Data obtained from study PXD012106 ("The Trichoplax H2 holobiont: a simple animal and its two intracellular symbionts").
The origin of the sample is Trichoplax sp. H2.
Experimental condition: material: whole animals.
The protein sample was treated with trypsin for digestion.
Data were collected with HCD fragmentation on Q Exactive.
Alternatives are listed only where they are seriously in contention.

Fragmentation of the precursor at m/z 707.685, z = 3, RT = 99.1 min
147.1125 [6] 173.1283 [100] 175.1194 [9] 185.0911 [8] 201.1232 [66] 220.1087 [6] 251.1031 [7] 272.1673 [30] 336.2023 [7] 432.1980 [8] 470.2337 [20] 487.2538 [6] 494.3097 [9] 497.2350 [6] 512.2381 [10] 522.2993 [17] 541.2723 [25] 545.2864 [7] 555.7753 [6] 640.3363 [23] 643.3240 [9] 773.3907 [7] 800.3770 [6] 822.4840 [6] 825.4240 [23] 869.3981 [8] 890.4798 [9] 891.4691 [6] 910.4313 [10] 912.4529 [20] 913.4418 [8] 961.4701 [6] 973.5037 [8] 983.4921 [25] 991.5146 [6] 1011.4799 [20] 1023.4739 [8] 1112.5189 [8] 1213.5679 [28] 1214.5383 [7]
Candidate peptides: {"SLAIHPDGVTM[Oxidation]ASGQVAGHEK": 0.99}
Mods: oxidation on M11
Explained intensity: 70%
Neutral mass: 2120.033 Da
Residues the ladder does not order: S1-L2, A3-H5, P6-V9, G14-Q15, G18-E20
Peak identities: 147.1125: y1; 470.2337: y4; 541.2723: y5; 640.3363: y6; 825.4240: y8; 912.4529: y9; 983.4921: y10; 800.3770: y16++; 201.1232: b2; 522.2993: b5; 890.4798: b9; 991.5146: b10; 1112.5189: y11-H2O; 1213.5679: y12-H2O; 1214.5383: y12-NH3; 773.3907: b8-H2O; 973.5037: b10-H2O; 487.2538: b10-H2O++; 173.1283: a2; 494.3097: a5